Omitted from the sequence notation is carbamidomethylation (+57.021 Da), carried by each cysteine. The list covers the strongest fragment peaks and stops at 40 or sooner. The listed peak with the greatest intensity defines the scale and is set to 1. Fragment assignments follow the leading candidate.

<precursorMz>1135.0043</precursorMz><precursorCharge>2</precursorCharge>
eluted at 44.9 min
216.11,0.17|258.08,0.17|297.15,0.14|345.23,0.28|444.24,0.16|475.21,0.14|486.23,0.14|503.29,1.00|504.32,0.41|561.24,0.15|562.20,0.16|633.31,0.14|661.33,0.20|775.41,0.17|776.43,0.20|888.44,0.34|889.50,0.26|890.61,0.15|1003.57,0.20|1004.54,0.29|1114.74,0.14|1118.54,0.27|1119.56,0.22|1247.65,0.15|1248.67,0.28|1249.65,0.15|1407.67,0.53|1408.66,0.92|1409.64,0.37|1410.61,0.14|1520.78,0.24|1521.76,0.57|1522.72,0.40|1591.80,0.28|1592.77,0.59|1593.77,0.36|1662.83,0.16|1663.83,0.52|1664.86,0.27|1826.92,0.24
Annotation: 503.29 -> y4; 775.41 -> y7 +NSA; 888.44 -> y8 +L; 1003.57 -> y9 +D; 1118.54 -> y10 +D; 1247.65 -> y11 +E; 1407.67 -> y12 +C; 1520.78 -> y13 +L; 1591.80 -> y14 +A; 1662.83 -> y15 +A; 444.24 -> b4; 486.23 -> y4-17; 297.15 -> b3-18; 1004.54 -> b9-18; 1248.67 -> b11-18; 661.33 -> y6 or b6-17; 504.32 -> y4+i; 1119.56 -> y10+i; 1249.65 -> b11-18+i
Leading candidate: VSQEYAALCEDDLNSAPCAR [very strong]
Mods: only the fixed ones | Calculated monoisotopic mass: 2267.9787 Da | Mass error: +6.8 ppm | Bond coverage: 11 of 19 | From protein: Paraflagellar rod component (Tb10.6k15.1510, Q38A81) | Position in protein: 111-130 | Species: Trypanosoma brucei | Neutral mass: 2267.994 Da | Stretches of unproven order: V1-E4, N14-A16, P17-R20

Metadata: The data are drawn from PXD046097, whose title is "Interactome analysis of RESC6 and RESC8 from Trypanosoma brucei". Sample source (organism): Trypanosoma brucei. Protease: trypsin. Measured on Orbitrap Fusion Lumos (HCD). Fragment m/z values are accurate only to about 0.5.